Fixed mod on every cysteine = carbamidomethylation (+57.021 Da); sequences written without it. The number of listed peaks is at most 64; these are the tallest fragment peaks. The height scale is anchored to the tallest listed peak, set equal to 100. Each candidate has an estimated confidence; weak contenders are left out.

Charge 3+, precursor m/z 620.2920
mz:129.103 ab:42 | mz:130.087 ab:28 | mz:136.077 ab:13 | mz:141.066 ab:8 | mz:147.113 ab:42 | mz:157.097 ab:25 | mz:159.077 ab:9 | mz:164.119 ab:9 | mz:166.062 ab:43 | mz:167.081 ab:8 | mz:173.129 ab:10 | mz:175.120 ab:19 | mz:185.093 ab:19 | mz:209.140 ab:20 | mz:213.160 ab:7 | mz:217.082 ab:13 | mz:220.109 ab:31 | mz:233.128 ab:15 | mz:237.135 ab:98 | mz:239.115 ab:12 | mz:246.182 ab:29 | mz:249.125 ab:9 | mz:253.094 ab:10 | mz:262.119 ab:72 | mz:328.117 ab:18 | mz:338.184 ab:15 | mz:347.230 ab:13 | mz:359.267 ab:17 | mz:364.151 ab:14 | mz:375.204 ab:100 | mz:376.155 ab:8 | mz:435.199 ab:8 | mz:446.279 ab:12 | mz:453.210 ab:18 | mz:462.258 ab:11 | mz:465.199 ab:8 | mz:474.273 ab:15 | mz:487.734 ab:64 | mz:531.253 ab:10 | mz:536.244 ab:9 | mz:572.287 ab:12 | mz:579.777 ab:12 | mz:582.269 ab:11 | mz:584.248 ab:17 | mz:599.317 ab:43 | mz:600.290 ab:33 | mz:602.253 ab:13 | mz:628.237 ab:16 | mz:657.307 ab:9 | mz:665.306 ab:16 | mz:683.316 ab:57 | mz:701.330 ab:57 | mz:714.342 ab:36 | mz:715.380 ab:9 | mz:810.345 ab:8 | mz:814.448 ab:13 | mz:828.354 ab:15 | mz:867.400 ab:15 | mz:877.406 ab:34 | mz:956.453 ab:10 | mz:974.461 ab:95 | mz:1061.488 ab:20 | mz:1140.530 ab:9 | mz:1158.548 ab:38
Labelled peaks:
m/z 129.10: y1-H2O
m/z 130.09: y1-NH3
m/z 136.08: imm. Y
m/z 147.11: y1
m/z 157.10: int(PS-CO)
m/z 167.08: int(PS-H2O)
m/z 185.09: int(PS)
m/z 209.14: a2
m/z 217.08: int(TD)
m/z 237.14: b2
m/z 239.12: int(HT)
m/z 249.13: int(FT)
m/z 253.09: int(DH)
m/z 338.18: b3
m/z 347.23: y3
m/z 364.15: int(TDF)
m/z 376.16: int(PYD)
m/z 435.20: b4-H2O
m/z 453.21: b4
m/z 462.26: y4
m/z 465.20: int(TDFT)
m/z 487.73: y8++
m/z 531.25: y9++
m/z 579.78: y10++
m/z 582.27: b5-H2O
m/z 599.32: y5
m/z 628.24: int(PYDHD)
m/z 683.32: b6-H2O
m/z 701.33: b6
m/z 714.34: y6
m/z 867.40: b8-H2O
m/z 877.41: y7
m/z 956.45: y8-H2O
m/z 974.46: y8
m/z 1061.49: y9
m/z 1140.53: y10-H2O
m/z 1158.55: y10
Candidate: VHTDFTPSPYDHDSLK
Reliability: 0.99
Formula: C83H119N21O28
Precursor mass error: +0.4 ppm
Matched intensity: 63%
Cleavages seen: 12 of 15
From protein: SAM and SH3 domain-containing protein 3 (SASH3, O75995)
Location: 180-195
Taxon: Homo sapiens
Precursor neutral mass: 1857.854 Da
Residues the ladder does not order: V1-H2, F5-T6, S14-L15

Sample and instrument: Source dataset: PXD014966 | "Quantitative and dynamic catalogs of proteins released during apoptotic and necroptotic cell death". Sampled organism(s): Homo sapiens. Conditions of this sample: time: 3 h; method: label-free. Proteins were digested with trypsin. Fragmented by HCD.